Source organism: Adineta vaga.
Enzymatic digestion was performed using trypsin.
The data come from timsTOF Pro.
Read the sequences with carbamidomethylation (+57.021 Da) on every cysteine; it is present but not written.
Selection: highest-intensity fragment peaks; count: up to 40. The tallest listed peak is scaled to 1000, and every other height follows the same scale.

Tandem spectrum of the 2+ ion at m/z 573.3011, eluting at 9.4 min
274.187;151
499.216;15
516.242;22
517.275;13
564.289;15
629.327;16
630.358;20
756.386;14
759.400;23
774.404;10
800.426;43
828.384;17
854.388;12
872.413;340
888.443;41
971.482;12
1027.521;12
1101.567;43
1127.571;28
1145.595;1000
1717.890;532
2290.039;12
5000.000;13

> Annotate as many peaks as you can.
274.19 [y2 +VR]; 517.28 [y4 +QD]; 630.36 [y5 +I]; 759.40 [y6 +E]; 888.44 [y7 +E]; 516.24 [b4]; 629.33 [b5 +I]; 872.41 [b7 +QD]; 971.48 [b8 +V]; 1027.52 [y8-NH3]; 499.22 [b4-NH3]; 564.29 [prec-H2O 2+]; 1145.60 [prec]

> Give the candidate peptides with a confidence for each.
#1 TREEIQDVR [99%]

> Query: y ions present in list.
y2, y4, y5, y6 and y7.

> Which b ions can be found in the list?
b4, b5, b7 and b8.

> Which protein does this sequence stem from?
Pyruvate dehydrogenase E1 component subunit alpha (EDS130_LOCUS32181, A0A814B4C4, Adineta ricciae), residues 316 to 324; the same sequence is also encoded elsewhere (other genes: 7).